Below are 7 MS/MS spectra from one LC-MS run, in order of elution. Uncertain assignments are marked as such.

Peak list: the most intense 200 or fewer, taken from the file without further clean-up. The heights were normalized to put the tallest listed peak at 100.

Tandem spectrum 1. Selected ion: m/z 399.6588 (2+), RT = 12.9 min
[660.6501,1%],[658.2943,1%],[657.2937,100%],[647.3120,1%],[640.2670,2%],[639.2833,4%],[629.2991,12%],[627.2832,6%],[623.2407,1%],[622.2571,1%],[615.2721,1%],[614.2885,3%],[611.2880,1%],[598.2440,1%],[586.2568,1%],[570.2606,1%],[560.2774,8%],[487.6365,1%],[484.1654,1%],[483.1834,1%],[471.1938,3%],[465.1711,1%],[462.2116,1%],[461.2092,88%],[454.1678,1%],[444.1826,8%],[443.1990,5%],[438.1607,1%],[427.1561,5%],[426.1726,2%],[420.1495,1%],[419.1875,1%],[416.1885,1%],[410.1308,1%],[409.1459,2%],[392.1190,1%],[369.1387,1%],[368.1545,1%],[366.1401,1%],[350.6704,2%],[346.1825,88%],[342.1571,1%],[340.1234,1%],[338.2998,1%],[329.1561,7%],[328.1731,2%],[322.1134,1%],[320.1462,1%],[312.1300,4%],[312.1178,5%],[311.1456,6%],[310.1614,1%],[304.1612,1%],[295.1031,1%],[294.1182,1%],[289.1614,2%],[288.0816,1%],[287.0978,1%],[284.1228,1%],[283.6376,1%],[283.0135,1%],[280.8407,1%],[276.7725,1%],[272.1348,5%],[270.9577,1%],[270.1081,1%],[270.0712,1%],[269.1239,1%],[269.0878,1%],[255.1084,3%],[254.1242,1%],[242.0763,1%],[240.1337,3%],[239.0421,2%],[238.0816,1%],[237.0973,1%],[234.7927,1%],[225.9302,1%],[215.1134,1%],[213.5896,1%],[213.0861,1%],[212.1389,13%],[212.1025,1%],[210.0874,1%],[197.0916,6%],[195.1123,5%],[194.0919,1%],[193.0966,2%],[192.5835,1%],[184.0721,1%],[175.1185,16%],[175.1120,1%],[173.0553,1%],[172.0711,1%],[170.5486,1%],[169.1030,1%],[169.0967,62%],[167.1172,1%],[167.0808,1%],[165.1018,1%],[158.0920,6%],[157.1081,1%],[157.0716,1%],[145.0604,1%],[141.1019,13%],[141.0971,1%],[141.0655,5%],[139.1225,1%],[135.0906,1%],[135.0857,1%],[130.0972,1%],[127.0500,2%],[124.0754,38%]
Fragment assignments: none
Likeliest peptide: unassigned

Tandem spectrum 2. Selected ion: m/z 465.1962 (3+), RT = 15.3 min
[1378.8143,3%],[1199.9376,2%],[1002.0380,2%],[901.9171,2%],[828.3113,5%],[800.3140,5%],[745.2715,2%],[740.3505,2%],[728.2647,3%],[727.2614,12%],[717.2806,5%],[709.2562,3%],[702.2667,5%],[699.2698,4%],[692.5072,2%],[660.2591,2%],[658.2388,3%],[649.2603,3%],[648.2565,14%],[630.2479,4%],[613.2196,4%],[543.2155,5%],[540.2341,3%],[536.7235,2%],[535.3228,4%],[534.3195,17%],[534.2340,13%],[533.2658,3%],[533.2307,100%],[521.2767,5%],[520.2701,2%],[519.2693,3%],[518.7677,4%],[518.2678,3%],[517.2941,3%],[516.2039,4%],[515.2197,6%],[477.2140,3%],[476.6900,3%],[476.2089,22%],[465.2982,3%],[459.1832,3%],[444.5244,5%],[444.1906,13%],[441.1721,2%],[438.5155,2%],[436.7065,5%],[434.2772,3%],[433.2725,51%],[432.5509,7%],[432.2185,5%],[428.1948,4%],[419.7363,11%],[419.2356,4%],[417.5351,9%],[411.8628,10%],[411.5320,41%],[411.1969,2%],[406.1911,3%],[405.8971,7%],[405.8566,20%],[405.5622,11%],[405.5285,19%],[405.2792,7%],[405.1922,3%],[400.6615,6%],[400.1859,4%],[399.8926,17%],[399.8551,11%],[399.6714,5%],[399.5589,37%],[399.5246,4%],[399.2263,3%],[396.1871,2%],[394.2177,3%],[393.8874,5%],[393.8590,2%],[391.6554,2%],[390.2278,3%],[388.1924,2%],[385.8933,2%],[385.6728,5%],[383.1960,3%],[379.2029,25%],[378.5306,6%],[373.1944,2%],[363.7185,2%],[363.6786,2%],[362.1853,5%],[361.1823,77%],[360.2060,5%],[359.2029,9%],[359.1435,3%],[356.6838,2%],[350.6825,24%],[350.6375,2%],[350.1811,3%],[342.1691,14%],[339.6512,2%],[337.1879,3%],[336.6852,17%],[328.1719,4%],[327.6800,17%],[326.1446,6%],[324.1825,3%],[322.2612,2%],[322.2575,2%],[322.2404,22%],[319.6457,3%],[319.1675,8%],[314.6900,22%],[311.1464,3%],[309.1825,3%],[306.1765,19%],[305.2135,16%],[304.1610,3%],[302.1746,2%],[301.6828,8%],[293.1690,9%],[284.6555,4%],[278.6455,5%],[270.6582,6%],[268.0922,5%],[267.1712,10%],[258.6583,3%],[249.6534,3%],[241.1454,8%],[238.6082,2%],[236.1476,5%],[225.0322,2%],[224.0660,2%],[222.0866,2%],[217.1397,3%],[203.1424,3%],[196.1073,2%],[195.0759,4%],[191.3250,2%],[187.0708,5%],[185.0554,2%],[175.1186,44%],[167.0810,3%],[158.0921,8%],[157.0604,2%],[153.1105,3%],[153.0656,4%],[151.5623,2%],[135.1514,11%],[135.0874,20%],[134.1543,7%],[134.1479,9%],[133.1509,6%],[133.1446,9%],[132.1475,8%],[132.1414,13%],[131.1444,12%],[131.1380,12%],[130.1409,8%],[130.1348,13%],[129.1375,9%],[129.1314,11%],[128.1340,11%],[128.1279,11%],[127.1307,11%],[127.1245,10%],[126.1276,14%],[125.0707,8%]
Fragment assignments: none
Likeliest peptide: unassigned

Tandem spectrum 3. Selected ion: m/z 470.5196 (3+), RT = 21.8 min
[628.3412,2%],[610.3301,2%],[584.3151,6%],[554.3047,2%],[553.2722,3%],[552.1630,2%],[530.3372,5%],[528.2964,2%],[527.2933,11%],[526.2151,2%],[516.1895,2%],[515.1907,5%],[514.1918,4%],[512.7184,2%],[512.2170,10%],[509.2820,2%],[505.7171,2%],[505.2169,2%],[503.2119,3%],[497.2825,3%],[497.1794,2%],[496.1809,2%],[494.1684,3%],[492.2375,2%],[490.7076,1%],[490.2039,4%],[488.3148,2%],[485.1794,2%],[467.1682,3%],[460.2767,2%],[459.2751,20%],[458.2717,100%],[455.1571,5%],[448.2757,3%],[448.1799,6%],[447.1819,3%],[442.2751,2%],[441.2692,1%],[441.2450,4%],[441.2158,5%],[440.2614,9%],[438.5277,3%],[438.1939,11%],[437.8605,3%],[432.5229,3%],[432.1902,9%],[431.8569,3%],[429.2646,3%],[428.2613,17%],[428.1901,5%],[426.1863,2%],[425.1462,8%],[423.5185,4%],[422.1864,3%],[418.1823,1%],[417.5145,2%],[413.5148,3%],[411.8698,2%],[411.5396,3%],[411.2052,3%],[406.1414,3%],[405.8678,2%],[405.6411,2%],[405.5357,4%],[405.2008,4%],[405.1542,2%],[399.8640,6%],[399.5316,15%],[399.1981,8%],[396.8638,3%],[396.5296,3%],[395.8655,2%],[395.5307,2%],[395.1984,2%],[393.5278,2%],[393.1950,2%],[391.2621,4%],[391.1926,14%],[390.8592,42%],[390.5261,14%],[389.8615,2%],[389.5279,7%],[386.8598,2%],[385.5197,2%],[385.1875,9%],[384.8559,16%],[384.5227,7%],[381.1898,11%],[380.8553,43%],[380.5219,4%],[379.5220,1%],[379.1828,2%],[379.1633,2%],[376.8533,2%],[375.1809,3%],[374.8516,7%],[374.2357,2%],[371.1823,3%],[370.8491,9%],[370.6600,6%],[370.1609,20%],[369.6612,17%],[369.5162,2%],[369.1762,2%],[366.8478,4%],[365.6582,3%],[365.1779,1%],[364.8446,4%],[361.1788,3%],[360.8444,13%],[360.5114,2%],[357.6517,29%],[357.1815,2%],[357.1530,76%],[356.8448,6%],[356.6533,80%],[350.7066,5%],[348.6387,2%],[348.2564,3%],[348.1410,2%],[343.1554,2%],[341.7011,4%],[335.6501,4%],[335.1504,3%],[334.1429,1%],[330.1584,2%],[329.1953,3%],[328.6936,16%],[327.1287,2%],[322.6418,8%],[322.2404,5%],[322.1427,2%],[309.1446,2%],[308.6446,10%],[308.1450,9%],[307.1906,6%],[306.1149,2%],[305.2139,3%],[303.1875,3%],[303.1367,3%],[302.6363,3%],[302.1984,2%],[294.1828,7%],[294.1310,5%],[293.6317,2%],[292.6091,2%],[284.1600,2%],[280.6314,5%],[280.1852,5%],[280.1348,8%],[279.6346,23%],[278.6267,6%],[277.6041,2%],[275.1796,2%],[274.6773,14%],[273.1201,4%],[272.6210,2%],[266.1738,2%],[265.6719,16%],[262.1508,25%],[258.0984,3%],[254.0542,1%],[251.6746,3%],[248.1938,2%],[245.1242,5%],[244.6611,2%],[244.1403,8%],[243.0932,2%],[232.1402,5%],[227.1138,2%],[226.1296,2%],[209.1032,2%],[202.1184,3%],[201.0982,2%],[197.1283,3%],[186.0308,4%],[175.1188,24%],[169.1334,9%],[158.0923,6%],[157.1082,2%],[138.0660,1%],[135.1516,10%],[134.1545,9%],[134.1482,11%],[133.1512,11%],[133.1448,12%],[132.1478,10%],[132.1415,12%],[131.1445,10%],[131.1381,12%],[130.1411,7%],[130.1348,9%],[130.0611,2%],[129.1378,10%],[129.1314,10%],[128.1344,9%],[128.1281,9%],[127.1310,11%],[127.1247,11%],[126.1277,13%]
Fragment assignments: none
Likeliest peptide: unidentified

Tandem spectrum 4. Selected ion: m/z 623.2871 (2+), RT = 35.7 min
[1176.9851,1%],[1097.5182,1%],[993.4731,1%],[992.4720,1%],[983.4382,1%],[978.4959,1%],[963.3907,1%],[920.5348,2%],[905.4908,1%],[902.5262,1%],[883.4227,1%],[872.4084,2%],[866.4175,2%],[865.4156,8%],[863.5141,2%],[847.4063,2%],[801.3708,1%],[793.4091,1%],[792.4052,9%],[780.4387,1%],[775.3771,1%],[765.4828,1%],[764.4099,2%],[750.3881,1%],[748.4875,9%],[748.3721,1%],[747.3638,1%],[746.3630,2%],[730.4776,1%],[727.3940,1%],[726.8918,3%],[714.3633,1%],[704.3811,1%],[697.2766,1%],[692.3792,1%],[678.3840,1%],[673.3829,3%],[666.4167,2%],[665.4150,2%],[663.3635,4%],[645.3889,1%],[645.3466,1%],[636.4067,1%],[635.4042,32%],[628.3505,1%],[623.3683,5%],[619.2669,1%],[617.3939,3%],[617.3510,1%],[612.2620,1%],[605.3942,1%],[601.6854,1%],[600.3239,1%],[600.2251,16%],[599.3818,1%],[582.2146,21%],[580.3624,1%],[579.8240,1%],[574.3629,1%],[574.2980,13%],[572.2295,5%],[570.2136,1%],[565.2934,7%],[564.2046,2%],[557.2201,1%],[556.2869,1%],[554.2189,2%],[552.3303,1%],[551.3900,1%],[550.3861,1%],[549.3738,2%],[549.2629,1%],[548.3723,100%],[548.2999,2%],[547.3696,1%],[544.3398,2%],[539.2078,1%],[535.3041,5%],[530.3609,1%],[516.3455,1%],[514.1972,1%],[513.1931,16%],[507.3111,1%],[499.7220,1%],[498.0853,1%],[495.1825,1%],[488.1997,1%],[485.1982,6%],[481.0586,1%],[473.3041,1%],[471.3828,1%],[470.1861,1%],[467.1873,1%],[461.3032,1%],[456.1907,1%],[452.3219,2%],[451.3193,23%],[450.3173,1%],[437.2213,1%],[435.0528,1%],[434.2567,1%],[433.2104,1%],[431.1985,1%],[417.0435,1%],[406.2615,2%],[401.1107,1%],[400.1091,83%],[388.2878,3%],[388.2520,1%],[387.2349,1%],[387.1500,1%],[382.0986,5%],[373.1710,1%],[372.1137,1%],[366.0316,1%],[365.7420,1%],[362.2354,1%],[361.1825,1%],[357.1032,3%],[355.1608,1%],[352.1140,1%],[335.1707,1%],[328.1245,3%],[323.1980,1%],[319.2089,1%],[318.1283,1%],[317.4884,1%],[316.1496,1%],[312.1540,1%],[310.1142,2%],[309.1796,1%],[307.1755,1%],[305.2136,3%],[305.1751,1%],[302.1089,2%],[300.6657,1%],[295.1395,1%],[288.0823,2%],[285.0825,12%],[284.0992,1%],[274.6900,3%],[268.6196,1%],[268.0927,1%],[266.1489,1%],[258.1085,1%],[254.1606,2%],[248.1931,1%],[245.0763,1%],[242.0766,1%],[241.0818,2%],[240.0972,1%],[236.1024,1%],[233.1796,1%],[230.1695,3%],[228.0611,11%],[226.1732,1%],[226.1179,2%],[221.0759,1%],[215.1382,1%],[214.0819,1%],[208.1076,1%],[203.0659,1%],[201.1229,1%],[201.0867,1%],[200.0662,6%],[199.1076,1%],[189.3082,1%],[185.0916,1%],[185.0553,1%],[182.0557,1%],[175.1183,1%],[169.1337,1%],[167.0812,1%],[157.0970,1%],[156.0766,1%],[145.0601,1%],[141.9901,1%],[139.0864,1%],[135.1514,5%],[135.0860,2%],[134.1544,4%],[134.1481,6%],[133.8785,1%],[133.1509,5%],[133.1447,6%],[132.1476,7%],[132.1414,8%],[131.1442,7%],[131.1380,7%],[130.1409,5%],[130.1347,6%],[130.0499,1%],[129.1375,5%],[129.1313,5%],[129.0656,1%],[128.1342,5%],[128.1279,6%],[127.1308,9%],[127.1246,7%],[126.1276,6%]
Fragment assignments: none
Likeliest peptide: unassigned

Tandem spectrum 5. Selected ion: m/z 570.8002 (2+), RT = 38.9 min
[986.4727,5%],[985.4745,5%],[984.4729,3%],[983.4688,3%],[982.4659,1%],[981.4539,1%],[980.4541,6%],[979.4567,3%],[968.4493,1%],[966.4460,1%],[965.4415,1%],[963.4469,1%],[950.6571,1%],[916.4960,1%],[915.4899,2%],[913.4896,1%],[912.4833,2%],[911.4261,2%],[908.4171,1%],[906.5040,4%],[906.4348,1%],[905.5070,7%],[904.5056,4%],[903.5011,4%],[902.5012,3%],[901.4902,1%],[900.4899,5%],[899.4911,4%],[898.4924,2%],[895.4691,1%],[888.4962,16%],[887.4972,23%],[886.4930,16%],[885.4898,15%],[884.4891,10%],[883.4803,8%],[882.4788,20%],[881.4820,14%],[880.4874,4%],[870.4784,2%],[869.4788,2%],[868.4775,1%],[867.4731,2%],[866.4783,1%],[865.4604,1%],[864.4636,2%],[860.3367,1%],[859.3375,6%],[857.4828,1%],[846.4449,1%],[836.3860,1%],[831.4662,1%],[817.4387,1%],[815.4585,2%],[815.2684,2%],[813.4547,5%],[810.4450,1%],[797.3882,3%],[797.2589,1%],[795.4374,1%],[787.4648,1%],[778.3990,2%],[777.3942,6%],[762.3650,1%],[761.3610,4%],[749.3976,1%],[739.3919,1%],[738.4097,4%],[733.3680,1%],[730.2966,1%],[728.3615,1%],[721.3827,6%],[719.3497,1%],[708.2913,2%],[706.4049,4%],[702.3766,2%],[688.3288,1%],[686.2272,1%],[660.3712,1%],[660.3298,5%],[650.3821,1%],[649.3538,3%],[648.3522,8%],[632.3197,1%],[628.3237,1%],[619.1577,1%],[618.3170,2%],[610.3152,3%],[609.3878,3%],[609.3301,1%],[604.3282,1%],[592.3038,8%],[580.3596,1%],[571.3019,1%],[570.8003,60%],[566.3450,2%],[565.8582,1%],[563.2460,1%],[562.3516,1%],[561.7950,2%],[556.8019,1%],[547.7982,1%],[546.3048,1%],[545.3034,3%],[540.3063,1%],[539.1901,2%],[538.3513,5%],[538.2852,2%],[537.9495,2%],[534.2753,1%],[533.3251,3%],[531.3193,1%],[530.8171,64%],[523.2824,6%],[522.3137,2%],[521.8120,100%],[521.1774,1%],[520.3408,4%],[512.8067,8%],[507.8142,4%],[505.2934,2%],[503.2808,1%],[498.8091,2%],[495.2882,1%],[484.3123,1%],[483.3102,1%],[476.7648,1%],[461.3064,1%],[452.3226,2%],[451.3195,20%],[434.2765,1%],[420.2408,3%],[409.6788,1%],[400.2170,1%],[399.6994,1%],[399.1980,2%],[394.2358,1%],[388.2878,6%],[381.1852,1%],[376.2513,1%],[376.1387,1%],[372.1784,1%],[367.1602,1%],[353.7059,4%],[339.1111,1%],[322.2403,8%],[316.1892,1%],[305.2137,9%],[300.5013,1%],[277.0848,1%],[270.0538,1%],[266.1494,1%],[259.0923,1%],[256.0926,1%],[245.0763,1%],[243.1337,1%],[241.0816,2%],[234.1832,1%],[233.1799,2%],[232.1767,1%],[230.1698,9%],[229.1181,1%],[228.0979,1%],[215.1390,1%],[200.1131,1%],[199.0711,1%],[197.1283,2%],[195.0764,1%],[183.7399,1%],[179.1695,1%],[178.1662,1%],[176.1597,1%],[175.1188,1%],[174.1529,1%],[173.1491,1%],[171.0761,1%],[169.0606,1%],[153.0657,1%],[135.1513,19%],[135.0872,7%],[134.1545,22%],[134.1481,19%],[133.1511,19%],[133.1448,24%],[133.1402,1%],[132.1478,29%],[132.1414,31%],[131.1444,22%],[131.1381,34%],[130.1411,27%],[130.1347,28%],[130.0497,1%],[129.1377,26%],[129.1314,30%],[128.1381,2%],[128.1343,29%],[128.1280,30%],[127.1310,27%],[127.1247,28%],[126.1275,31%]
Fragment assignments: none
Likeliest peptide: unknown

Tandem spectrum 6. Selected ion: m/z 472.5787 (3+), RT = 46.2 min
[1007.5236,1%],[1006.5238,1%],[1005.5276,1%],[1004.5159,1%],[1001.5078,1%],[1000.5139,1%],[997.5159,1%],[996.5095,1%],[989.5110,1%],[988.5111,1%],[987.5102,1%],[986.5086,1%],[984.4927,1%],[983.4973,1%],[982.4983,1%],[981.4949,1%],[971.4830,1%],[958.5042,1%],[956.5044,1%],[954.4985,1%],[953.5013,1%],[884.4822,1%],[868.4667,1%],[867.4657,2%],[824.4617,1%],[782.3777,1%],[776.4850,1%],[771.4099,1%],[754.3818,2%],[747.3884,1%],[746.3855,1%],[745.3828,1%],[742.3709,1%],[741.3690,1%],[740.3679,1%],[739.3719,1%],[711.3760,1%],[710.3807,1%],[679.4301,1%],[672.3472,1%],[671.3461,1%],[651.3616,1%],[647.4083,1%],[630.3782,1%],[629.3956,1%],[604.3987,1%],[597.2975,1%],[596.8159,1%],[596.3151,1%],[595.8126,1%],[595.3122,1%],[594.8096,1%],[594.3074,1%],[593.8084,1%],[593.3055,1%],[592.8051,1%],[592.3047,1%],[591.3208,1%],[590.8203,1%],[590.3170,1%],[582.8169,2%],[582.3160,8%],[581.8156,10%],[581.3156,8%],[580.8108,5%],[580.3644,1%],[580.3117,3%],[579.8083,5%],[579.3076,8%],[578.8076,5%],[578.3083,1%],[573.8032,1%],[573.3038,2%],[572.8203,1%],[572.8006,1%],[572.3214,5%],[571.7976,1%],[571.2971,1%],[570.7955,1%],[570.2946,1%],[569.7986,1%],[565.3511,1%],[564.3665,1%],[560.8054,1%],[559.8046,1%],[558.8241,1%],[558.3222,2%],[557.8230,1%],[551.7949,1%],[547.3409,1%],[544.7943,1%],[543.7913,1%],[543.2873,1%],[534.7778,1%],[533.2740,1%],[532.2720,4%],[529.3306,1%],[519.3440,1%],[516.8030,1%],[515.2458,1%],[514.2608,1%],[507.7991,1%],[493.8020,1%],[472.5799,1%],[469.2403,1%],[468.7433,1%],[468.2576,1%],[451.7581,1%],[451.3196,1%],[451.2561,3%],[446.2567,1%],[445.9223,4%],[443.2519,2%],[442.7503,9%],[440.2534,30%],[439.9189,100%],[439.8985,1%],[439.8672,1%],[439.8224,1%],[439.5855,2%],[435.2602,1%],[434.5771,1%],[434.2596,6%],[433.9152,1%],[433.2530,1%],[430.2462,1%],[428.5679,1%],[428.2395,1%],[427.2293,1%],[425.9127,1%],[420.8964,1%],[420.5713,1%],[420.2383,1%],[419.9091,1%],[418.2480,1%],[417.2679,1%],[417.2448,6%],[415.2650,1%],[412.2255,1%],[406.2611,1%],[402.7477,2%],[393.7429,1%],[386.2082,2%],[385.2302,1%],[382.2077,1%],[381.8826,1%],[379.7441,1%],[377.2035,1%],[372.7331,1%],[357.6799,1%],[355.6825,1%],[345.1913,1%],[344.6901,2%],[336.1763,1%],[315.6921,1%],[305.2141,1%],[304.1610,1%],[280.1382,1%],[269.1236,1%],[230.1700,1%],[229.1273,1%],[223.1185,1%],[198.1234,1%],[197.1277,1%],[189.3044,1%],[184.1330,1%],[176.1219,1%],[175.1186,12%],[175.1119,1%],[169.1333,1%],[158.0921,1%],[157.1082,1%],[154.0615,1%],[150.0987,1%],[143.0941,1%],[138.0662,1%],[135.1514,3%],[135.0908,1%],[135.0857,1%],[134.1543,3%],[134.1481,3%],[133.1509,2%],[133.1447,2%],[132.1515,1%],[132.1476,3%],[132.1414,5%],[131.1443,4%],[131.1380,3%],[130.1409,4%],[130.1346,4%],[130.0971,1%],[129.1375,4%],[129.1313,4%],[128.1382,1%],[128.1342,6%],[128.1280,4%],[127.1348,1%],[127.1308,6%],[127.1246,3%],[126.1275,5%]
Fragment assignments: {"175.1186": "y1 +R", "304.1610": "y2 +E", "417.2448": "y3 +L", "532.2720": "y4 +D", "344.6901": "y5(2+) +R", "434.2596": "b1 +[TMTpro]-E", "547.3409": "b2 +L", "157.1082": "y1-H2O", "158.0921": "y1-NH3", "514.2608": "y4-H2O", "515.2458": "y4-NH3", "671.3461": "y5-NH3", "336.1763": "y5-NH3(2+)", "771.4099": "y6-H3PO4", "386.2082": "y6-H3PO4(2+)", "442.7503": "y7-H3PO4(2+)", "529.3306": "b2-H2O", "630.3782": "b3-H3PO4", "393.7429": "b4-H3PO4(2+)", "451.2561": "b5-H3PO4(2+)", "507.7991": "b6-H3PO4(2+)", "572.3214": "b7-H3PO4(2+)", "406.2611": "a1", "519.3440": "a2", "439.9189": "prec-H3PO4(3+)", "472.5799": "prec(3+)", "305.2141": "whole tag", "126.1275": "reporter ion", "127.1246": "reporter ion", "127.1308": "reporter ion", "127.1348": "reporter ion", "128.1280": "reporter ion", "128.1342": "reporter ion", "128.1382": "reporter ion", "129.1313": "reporter ion", "129.1375": "reporter ion", "130.1346": "reporter ion", "130.1409": "reporter ion", "131.1380": "reporter ion", "131.1443": "reporter ion", "132.1414": "reporter ion", "132.1476": "reporter ion", "132.1515": "reporter ion", "133.1447": "reporter ion", "133.1509": "reporter ion", "134.1481": "reporter ion", "134.1543": "reporter ion", "135.1514": "reporter ion", "176.1219": "y1 13C", "345.1913": "y5(2+) 13C", "418.2480": "y3 13C", "435.2602": "b1 13C", "440.2534": "prec-H3PO4(3+) 13C", "443.2519": "y7-H3PO4(2+) 13C", "451.7581": "b5-H3PO4(2+) 13C", "533.2740": "y4 13C", "572.8203": "b7-H3PO4(2+) 13C", "672.3472": "y5-NH3 13C"}
Likeliest peptide: [TMTpro]-ELT[Phospho]RDLER
Confidence in the match: 99%
Chemical formula: C50[13C]7H100N15[15N]2O22P
Calculated mass: 1414.7142 Da
Protein match: StAR-related lipid transfer protein 3 (STARD3, Q14849)
Stretches of unproven order: none

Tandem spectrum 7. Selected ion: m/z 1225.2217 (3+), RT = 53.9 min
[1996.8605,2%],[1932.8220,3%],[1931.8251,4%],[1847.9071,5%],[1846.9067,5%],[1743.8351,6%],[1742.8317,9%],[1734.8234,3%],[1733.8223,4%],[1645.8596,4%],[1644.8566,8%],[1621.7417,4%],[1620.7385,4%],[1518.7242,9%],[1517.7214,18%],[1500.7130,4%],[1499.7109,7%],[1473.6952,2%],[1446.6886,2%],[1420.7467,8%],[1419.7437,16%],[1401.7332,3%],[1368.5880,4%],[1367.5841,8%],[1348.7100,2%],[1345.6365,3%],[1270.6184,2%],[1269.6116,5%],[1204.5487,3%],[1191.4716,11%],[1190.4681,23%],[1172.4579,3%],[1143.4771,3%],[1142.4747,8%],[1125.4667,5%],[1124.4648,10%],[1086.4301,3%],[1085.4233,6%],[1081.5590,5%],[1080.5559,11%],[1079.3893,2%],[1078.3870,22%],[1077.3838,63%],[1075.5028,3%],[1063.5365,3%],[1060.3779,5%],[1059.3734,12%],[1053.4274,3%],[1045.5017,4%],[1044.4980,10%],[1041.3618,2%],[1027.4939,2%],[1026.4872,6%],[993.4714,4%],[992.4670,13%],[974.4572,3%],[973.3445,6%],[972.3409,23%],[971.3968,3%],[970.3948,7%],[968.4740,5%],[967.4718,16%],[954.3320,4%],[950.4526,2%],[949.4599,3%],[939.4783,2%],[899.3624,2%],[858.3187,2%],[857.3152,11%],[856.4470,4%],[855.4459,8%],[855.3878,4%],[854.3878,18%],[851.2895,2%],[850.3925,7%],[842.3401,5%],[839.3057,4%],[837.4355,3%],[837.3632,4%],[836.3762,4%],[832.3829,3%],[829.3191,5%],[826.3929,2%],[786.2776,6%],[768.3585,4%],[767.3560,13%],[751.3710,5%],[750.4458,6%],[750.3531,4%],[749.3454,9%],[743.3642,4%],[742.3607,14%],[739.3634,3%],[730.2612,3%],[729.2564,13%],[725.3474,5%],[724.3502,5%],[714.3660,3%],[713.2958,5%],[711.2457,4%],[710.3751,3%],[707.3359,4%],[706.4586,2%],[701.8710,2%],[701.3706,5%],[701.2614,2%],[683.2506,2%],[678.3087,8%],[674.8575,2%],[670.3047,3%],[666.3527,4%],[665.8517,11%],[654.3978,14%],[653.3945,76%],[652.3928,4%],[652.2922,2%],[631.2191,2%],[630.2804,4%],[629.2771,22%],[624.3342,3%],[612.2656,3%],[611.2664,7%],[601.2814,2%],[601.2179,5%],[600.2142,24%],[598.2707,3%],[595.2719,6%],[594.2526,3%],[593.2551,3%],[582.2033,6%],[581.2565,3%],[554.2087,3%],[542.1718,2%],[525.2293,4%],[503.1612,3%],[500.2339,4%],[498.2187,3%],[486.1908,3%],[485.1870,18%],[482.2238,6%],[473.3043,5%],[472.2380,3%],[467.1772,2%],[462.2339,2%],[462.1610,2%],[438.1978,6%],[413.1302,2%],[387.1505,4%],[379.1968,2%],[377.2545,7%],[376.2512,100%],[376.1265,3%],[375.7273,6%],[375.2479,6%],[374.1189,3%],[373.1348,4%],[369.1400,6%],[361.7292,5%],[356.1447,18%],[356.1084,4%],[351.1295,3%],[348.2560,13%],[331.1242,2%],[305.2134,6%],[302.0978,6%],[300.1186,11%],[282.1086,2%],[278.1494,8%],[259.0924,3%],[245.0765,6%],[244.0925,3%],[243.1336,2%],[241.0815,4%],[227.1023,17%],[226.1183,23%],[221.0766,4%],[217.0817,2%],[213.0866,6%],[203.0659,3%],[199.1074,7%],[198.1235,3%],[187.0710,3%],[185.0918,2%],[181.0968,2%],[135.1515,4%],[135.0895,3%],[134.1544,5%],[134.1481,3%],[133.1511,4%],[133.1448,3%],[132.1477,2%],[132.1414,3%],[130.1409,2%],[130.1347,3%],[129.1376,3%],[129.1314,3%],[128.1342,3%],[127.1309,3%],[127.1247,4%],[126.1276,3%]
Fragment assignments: {"221.0766": "y2 +DS", "851.2895": "y8", "1077.3838": "y10 +PE", "1190.4681": "y11 +L", "1931.8251": "y18", "376.2512": "b1 +[TMTpro]-A", "473.3043": "b2 +P", "751.3710": "b4 +PT[Phospho]", "1345.6365": "b10", "1446.6886": "b11 +T", "1517.7214": "b12 +A", "1742.8317": "b14 +PQ", "203.0659": "y2-H2O", "331.1242": "y4-H2O", "1059.3734": "y10-H2O", "1172.4579": "y11-H2O", "653.3945": "b4-H3PO4", "750.4458": "b5-H3PO4", "1348.7100": "b11-H3PO4", "1419.7437": "b12-H3PO4", "1499.7109": "b12-H2O", "1644.8566": "b14-H3PO4", "348.2560": "a1", "244.0925": "internal GAD", "282.1086": "internal PDS-H2O", "300.1186": "internal PDS", "302.0978": "internal DEG", "356.1084": "internal EED-H2O", "356.1447": "internal PEE", "373.1348": "internal DEGA", "374.1189": "internal EED", "376.1265": "internal PPT[Phospho]", "379.1968": "internal PPPS", "387.1505": "internal PDSS", "438.1978": "internal PQPD", "485.1870": "internal PEEE", "498.2187": "internal PPSTD", "500.2339": "internal PDSSL", "503.1612": "internal EEED", "525.2293": "internal PQPDS", "595.2719": "internal PPPSTD", "600.2142": "internal PEEED", "612.2656": "internal PQPDSS", "629.2771": "internal PDSSLE", "729.2564": "internal PEEEDE", "305.2134": "whole tag", "126.1276": "reporter ion", "127.1247": "reporter ion", "127.1309": "reporter ion", "128.1342": "reporter ion", "129.1314": "reporter ion", "129.1376": "reporter ion", "130.1347": "reporter ion", "130.1409": "reporter ion", "132.1414": "reporter ion", "132.1477": "reporter ion", "133.1448": "reporter ion", "133.1511": "reporter ion", "134.1481": "reporter ion", "134.1544": "reporter ion", "135.1515": "reporter ion", "377.2545": "b1 13C", "486.1908": "internal PEEE 13C", "601.2179": "internal PEEED 13C", "630.2804": "internal PDSSLE 13C", "654.3978": "b4-H3PO4 13C", "730.2612": "internal PEEEDE 13C", "1060.3779": "y10-H2O 13C", "1078.3870": "y10 13C", "1079.3893": "y10 13C2", "1191.4716": "y11 13C", "1420.7467": "b12-H3PO4 13C", "1500.7130": "b12-H2O 13C", "1518.7242": "b12 13C", "1645.8596": "b14-H3PO4 13C", "1743.8351": "b14 13C", "1932.8220": "y18 13C"}
Likeliest peptide: [TMTpro]-APPT[Phospho]PPPSTDTAPQPDSSLEILPEEEDEGADS
Confidence in the match: 90%
Chemical formula: C147[13C]7H239N34[15N]2O65P
Calculated mass: 3672.6416 Da
Protein match: TBC1 domain family member 17 (TBC1D17, Q9HA65)
Stretches of unproven order: P3-T4, P5-D10, P13-Q14, P15-I21, P23-E24, E25-A30, D31-S32

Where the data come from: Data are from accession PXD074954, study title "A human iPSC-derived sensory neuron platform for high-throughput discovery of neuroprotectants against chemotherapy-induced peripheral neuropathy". Sample: Homo sapiens. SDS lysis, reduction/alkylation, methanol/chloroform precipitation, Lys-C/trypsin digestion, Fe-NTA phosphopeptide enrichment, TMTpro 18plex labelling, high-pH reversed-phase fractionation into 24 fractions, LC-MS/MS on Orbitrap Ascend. Recorded for this sample: run type: fraction series; extract: Fe-NTA phosphopeptide enrichment; fraction: 17. Protease used: trypsin. Peptides were fragmented with HCD and the spectra were recorded on Orbitrap Ascend.